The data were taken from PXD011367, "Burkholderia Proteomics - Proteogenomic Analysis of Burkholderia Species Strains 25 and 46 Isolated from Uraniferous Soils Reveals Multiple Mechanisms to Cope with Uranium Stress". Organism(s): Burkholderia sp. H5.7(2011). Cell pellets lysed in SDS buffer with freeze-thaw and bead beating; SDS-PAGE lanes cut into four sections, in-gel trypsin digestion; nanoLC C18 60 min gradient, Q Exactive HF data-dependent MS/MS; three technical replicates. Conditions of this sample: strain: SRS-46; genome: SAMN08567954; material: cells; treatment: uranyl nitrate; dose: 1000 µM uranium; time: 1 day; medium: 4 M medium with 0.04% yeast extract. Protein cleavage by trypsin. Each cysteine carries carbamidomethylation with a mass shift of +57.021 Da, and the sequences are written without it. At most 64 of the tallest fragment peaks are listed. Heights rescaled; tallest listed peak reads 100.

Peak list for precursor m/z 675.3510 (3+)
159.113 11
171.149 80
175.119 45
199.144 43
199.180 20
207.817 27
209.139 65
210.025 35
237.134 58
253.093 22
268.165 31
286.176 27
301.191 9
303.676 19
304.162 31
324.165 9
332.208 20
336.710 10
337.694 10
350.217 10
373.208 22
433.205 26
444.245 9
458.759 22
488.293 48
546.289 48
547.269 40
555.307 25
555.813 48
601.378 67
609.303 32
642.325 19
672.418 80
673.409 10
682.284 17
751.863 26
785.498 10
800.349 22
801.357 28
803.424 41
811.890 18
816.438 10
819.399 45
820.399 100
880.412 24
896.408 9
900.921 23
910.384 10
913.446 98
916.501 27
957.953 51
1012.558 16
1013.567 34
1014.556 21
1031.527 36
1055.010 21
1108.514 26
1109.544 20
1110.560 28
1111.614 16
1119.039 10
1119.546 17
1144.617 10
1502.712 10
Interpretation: VVSVHDNEIDLEKIEER, firm, 99%
Modifications: none; Mass error: +4.4 ppm; Cleavages seen: 14 of 16; Observed mass: 2023.031 Da; Stretches of unproven order: D6-E8
Marked peaks: a2 171.15; y1 175.12; b2 199.14; int. VH-CO 209.14; int. VH 237.13; int. HD 253.09; b3-H2O 268.17; b3 286.18; y2 304.16; int. SVH 324.17; y5(2+) 337.69; y3 433.21; y7(2+) 458.76; y4 546.29; y15(3+) 609.30; y16(3+) 642.33; y12(2+) 751.86; y6 803.42; y13-NH3(2+) 811.89; y13(2+) 820.40; b8 880.41; y15(2+) 913.45; y7 916.50; y8 1031.53; b10 1108.51; y9 1144.62; y12 1502.71